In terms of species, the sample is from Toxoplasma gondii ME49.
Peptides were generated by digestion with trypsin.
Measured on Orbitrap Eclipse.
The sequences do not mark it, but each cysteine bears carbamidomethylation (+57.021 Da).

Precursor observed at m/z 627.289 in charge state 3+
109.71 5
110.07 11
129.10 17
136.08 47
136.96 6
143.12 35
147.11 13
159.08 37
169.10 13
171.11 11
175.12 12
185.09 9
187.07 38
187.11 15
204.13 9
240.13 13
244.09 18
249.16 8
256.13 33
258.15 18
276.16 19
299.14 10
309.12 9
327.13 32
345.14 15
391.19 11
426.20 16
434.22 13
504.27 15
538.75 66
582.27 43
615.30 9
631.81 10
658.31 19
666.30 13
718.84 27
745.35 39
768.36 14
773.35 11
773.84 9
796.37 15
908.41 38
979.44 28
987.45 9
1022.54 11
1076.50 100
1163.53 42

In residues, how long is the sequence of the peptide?
Length: 18 residues.

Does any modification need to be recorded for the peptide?
None.

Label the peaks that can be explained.
175.12 y1, 434.22 y3, 658.31 y5, 745.35 y6, 908.41 y7, 979.44 y8, 1076.50 y9, 538.75 y9 2+, 1163.53 y10, 582.27 y10 2+, 631.81 y11 2+, 718.84 y13 2+, 768.36 y14 2+, 187.07 b2, 244.09 b3, 345.14 b4, 666.30 y12-H2O 2+, 327.13 b4-H2O, 426.20 b5-H2O, 159.08 a2, 169.10 internal PA, 185.09 internal SP, 187.11 internal VS, 240.13 internal GTV-H2O, 256.13 internal SPA, 258.15 internal GTV, 110.07 imm(H), 136.08 imm(Y)

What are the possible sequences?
{"DAGTVSSVSPAYSSHCVR": 0.99}